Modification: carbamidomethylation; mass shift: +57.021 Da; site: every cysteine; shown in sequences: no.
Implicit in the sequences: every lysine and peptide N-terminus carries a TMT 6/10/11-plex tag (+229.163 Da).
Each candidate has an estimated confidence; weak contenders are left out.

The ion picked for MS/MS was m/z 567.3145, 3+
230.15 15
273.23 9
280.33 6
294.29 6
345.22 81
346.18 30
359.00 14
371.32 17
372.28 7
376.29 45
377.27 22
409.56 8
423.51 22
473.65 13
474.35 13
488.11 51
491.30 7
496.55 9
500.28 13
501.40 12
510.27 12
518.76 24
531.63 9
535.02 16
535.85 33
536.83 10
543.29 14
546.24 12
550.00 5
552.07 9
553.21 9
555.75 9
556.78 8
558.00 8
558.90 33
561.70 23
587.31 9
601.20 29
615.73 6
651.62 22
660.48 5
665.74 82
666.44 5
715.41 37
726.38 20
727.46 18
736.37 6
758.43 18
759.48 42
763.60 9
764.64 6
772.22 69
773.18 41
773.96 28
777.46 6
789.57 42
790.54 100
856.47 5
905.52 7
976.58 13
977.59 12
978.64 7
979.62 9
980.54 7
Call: KEEEPEEVPR
Chance of being right: 99%
Elemental formula: C68[13C]8H124N16[15N]2O25 | Calculated monoisotopic mass: 1698.9194 Da | Explained intensity: 23% | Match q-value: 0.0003 | Source protein: Zinc finger protein 688 (ZNF688, P0C7X2) | Taxon: Homo sapiens | Measured neutral mass: 1698.922 Da
Fragment assignments: b1^2 at 294.29, b2^2 at 359.00, y3 at 371.32, b3^2 at 423.51, b4^2 at 488.11, y4 at 500.28, precursor-18^3 at 561.70, b1 at 587.31, b6^2 at 601.20, b7^2 at 665.74, y6 at 726.38, b9^2 at 763.60

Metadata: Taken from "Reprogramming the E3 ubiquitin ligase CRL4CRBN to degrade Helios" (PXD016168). The sample was sourced from Homo sapiens. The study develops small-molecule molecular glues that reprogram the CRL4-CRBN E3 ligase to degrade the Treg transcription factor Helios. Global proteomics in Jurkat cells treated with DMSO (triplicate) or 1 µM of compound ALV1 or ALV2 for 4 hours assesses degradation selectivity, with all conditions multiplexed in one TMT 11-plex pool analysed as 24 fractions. The sample: run type: fraction series; strain: Jurkat; material: cells; health: T-cell acute lymphoblastic leukemia cell line; time: 4 hours; tmt channels: vehicle (DMSO) x3, ALV1 1 µM, ALV2 1 µM; fraction: 9. Enzyme: trypsin. How were the spectra acquired? On Orbitrap Fusion Lumos, using CID. Expect fragment mass errors of up to 0.5 m/z.